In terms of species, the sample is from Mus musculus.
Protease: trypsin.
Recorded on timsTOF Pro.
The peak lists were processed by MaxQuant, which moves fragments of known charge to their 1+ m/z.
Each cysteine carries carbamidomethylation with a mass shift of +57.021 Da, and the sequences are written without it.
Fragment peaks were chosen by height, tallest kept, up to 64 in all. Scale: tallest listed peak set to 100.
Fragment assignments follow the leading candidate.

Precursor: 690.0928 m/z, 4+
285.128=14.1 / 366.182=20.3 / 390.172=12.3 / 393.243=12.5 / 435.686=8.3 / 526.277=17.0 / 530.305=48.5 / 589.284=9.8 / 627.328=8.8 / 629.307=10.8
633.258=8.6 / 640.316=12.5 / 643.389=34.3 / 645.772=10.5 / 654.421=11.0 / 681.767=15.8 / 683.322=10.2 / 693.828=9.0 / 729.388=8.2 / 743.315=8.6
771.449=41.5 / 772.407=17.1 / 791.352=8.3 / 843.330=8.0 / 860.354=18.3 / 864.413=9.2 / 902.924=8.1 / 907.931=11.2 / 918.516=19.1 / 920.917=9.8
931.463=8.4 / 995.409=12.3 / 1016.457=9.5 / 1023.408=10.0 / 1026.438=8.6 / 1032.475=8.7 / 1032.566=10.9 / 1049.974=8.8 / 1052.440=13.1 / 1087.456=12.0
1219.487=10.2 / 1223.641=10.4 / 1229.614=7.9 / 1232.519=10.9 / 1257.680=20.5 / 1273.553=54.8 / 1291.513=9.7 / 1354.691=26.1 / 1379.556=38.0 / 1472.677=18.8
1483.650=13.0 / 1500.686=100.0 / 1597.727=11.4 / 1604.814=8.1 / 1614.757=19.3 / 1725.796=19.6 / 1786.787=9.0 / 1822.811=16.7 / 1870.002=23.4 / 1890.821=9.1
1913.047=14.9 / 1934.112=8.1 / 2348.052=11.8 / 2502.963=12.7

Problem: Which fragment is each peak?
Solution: 393.24 y3 | 526.28 FQIH internal | 530.31 y4 | 629.31 y20^4+ | 643.39 y5 | 693.83 b11^2+ | 771.45 y6 | 843.33 b7-NH3 | 860.35 b7 | 918.52 y7 | 1023.41 b8 | 1032.57 y8 | 1257.68 y10 | 1273.55 b10 | 1354.69 y11-NH3 | 1472.68 a12 | 1483.65 b12-NH3 | 1500.69 b12 | 1597.73 b13 | 1604.81 y13-NH3 | 1725.80 b14 | 1822.81 b15-NH3 | 2348.05 b19-NH3

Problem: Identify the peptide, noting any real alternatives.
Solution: KDWNSNDYLHLNPQNFQIHFVK (confidence 99%)